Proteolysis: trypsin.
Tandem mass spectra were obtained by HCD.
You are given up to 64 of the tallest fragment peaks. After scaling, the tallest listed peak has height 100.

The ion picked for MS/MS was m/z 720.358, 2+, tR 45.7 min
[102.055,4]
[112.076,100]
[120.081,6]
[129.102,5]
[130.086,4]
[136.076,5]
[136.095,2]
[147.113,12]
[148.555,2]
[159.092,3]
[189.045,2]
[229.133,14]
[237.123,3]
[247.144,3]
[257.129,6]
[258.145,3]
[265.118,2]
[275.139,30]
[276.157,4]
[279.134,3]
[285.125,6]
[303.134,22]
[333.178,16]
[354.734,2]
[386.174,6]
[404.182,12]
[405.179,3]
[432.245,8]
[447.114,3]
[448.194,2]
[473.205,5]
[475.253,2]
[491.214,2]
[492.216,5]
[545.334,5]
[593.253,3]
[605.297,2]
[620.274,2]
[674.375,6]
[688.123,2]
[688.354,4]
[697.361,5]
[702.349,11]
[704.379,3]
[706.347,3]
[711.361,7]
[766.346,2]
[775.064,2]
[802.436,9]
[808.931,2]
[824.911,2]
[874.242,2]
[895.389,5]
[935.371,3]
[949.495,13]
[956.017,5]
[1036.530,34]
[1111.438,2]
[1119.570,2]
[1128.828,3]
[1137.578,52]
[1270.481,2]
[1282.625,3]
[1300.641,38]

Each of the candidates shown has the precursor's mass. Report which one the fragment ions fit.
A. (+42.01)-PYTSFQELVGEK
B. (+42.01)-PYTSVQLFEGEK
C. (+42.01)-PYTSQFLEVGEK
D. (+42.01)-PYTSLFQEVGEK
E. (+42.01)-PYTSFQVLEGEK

A; (+42.01)-PYTSFQELVGEK.

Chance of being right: 0.99
What each peak is:
147.113: y1
276.157: y2
333.178: y3
432.245: y4
545.334: y5
674.375: y6
802.436: y7
949.495: y8
475.253: y8^2
1036.530: y9
1137.578: y10
1300.641: y11
303.134: b2
404.182: b3
491.214: b4
766.346: b6
895.389: b7
129.102: y1-H2O
130.086: y1-NH3
258.145: y2-H2O
1119.570: y10-H2O
1282.625: y11-H2O
285.125: b2-H2O
386.174: b3-H2O
473.205: b4-H2O
620.274: b5-H2O
112.076: a1
275.139: a2
237.123: YT-CO internal
265.118: YT internal
405.179: FQE internal
102.055: E immonium
120.081: F immonium
136.076: Y immonium